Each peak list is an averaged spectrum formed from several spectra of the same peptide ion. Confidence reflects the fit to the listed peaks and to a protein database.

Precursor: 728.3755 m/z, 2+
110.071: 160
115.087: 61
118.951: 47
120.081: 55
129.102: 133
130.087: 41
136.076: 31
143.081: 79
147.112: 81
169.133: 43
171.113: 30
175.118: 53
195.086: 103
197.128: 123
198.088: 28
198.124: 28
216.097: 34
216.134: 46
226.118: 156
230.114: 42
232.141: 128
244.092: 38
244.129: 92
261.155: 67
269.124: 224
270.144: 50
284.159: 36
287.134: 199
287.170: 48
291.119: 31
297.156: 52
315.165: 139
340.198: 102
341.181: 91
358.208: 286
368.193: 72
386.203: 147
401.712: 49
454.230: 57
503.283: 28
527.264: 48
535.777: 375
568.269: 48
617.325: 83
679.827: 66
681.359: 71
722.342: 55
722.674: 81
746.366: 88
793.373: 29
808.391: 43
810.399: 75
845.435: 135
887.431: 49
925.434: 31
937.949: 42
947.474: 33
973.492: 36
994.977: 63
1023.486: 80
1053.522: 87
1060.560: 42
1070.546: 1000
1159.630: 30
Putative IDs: {"AASGVPQVENLENK": 0.99}
Molecular formula: C61H102N18O23
Calculated monoisotopic mass: 1454.7365 Da
Intensity explained: 71%
Bonds covered: 11 of 13
From protein: Argininosuccinate synthase (argG, P0A6E4)
Location: 432-445
Assigned peaks:
y9: 1070.546
y9 2+: 535.777
a5: 358.208
b4-H2O: 269.124
b4: 287.134
int. PQ: 226.118
b5: 386.203
int. ASGV: 315.165
y7: 845.435
y1-H2O: 129.102
int. VP: 197.128
y2-NH3: 244.129
int. SGVP: 341.181
y6: 746.366
y9-NH3: 1053.522
y5: 617.325
y1: 147.112
b2: 143.081
b5-H2O: 368.193
int. PQVENL: 681.359
y2: 261.155
a2: 115.087
int. PQVE: 454.230
y9-NH3 2+: 527.264
int. PQVEN: 568.269
int. VP-CO: 169.133
b3: 230.114
y1-NH3: 130.087
int. EN: 244.092
y8: 973.492
int. ASG: 216.097
int. PQ-CO: 198.124
int. ASG-H2O: 198.088
y4: 503.283

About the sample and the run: Sample species: Escherichia coli. Ions fragmented via HCD.